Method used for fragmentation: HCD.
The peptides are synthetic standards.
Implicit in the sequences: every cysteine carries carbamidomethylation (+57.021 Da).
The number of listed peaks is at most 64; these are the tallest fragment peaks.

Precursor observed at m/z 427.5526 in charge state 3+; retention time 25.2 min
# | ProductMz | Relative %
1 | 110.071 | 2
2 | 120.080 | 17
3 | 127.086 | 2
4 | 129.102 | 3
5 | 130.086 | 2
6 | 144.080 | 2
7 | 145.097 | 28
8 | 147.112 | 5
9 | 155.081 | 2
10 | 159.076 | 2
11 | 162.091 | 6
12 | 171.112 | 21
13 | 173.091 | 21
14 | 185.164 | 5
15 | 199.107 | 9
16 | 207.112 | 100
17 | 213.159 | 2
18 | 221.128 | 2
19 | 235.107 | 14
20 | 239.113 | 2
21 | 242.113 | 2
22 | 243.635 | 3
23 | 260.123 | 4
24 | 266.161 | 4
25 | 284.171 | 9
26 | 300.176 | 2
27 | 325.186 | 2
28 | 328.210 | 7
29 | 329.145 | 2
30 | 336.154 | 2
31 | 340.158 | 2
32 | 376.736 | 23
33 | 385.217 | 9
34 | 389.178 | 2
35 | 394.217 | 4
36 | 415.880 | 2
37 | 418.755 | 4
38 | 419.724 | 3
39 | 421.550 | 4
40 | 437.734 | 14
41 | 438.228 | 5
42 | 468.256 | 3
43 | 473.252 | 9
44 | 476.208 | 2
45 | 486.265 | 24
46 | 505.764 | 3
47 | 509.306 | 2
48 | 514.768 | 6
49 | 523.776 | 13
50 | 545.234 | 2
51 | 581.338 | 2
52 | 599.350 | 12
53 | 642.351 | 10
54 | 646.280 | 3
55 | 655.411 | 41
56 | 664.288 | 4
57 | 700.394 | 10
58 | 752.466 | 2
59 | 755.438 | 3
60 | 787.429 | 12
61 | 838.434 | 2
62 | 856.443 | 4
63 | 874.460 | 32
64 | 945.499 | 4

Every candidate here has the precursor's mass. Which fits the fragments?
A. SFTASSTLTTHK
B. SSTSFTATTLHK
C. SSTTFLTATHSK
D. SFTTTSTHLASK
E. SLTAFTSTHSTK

Which one? A, SFTASSTLTTHK. For the b and y ions, the match counts are 17 for A, 4 for B, 1 for C, 6 for D and 1 for E.

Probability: 0.99
Peaks accounted for:
mz,ion
110.071,imm. H
120.080,imm. F
129.102,y1-H2O
130.086,y1-NH3
145.097,internal TA-CO
147.112,y1
155.081,internal TA-H2O
159.076,internal AS
173.091,internal TA
207.112,a2
235.107,b2
239.113,internal TH
242.113,internal TAS-H2O
243.635,y4++
260.123,internal TAS
266.161,y2-H2O
284.171,y2
300.176,y5++
336.154,b3
340.158,internal TTH
385.217,y3
389.178,b4-H2O
394.217,y7++
421.550,parent-H2O+++
437.734,y8++
468.256,y4-H2O
473.252,y9++
476.208,b5-H2O
486.265,y4
514.768,y10-H2O++
523.776,y10++
581.338,y5-H2O
599.350,y5
664.288,b7-H2O
700.394,y6
787.429,y7
856.443,y8-H2O
874.460,y8
945.499,y9